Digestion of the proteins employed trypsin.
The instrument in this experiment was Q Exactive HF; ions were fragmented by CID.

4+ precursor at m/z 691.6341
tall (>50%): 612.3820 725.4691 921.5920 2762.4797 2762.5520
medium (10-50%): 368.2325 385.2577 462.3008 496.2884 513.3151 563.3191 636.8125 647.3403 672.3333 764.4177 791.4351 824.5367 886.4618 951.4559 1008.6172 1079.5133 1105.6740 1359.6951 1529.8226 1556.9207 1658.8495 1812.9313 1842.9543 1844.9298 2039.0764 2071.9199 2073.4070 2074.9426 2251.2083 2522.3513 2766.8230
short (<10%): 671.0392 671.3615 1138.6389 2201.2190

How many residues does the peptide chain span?
The peptide has 24 residues.

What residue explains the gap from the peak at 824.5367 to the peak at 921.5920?
gap=97.0553; residue=proline (P); residue mass=97.0528

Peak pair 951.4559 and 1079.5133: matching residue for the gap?
Observed 128.0574, residue mass 128.0586, matched to glutamine (Q).

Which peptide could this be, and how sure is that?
{"KLSYAEVC(cam)QKPPKEPSPVLVQPLR": "very high, 99%"}

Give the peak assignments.
368.2325 y3-17 | 385.2577 y3 | 496.2884 y4-17 | 513.3151 y4 | 563.3191 b5 | 612.3820 y5 | 647.3403 b17^3+ | 725.4691 y6 | 791.4351 b7 | 824.5367 y7 | 921.5920 y8 | 951.4559 b8 | 1008.6172 y9 | 1079.5133 b9 | 1105.6740 y10 | 1529.8226 b13 | 1556.9207 y14 | 1658.8495 b14 | 1842.9543 b16 | 2039.0764 b18 | 2201.2190 y19 | 2251.2083 b20 | 2522.3513 y22

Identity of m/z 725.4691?
m/z 725.4691 is labelled y6, which refers to the last 6 residues (LVQPLR), charge 1+.

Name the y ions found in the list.
y3, y4, y5, y6, y7, y8, y9, y10, y14, y19 and y22.

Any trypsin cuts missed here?
The count is 2, after K1 and K13.

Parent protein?
La-related protein 4 (Larp4, Q8BWW4), residues 611 to 634.